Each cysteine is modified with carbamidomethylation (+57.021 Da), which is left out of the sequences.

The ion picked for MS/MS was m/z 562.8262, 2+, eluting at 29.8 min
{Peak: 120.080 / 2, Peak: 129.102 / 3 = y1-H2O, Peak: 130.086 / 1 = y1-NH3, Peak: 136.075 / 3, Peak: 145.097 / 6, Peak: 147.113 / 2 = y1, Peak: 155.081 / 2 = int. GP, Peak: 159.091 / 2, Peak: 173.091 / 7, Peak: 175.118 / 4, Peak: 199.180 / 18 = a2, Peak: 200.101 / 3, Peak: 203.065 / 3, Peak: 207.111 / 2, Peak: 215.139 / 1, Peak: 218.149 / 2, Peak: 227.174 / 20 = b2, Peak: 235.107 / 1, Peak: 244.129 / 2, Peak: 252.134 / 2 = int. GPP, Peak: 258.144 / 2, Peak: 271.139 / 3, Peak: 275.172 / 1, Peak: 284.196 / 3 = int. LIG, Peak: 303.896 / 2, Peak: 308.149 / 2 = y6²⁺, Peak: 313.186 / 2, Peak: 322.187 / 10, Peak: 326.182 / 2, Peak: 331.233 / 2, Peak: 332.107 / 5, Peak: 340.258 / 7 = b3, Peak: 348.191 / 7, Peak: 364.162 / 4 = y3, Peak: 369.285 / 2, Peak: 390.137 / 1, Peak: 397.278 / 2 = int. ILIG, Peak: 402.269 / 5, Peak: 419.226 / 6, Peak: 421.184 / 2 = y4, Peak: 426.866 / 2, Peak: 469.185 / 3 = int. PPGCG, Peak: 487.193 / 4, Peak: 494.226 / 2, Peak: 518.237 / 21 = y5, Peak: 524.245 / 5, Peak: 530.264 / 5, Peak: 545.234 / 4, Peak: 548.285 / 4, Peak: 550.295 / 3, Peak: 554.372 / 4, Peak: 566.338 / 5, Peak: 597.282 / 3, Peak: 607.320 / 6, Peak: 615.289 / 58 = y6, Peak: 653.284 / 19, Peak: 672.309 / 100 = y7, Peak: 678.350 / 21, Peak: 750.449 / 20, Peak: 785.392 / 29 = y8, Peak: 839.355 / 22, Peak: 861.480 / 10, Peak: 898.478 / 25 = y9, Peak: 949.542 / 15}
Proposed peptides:
* LILIGPPGCGK (99%)
Monoisotopic mass: 1123.6424 Da; Bond coverage: 8 of 10; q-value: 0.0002; From protein: adenylate kinase (PPAR00522_LOCUS13274, A0A7S0V1Q0); Protein positions: 31-41; Observed mass: 1123.638 Da

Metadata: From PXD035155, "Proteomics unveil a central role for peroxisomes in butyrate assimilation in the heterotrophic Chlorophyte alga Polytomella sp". The sample derives from Polytomella sp. SAG 198.80. Sample conditions: strain: SAG 198.80; material: cells; medium: HBP medium with butyrate (1 gC/L); time: exponential growth phase. Proteolytic enzyme: trypsin. Source instrument: Q Exactive HF.